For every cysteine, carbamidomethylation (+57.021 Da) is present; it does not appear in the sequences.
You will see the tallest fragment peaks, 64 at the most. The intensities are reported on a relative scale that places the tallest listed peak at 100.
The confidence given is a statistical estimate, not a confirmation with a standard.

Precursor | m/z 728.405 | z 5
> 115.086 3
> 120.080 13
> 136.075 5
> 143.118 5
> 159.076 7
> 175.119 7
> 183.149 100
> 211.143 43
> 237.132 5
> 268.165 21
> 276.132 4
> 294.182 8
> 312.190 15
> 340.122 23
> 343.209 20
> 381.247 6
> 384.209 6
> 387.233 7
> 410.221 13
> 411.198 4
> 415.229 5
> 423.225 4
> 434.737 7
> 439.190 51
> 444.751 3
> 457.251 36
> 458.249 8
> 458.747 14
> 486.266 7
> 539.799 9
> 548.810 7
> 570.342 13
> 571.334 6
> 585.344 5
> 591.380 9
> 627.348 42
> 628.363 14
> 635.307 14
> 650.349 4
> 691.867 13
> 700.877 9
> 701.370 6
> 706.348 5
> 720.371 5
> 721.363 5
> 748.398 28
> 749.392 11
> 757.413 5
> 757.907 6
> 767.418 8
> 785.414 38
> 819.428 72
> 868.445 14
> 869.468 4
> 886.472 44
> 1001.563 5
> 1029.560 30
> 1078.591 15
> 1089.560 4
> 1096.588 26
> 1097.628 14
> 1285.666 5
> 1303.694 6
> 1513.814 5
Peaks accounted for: y1 (175.119), y3 (343.209), y4 (457.251), y5 (570.342), y6 (627.348), y8 (785.414), y9 (886.472), y11(2+) (548.810), b3 (340.122), b4 (439.190), b6 (635.307), b7 (748.398), b8 (819.428), b8(2+) (410.221), b9(2+) (458.747), b10 (1029.560), b15(2+) (757.907), y8-H2O (767.418), y8-H2O(2+) (384.209), y9-H2O(2+) (434.737), y11-H2O (1078.591), y11-H2O(2+) (539.799), a4 (411.198), TG internal (159.076), PL-CO internal (183.149), PL internal (211.143), HV internal (237.132), PIG internal (268.165), GFA internal (276.132), TIP-H2O internal (294.182), TIP internal (312.190), PVLA internal (381.247), F immonium (120.080)
Candidate peptides:
1. DSHVPVLAPLPIGFAVFM(+15.99)VHLATIPITGTGINPAR, 0.70
2. DSHVPVLAPLPIGFAVFMVH(+15.99)LATIPITGTGINPAR, 0.15
Measured neutral mass: 3636.989 Da

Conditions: Biological source: Arabidopsis thaliana. Conditions of this sample: strain: Col-0; material: seedling nuclei; time: 15-day-old seedlings; medium: MS medium with 1% sucrose; extract: nuclear protein extract. Peptides were generated by digestion with trypsin. Instrument used: Q Exactive Plus.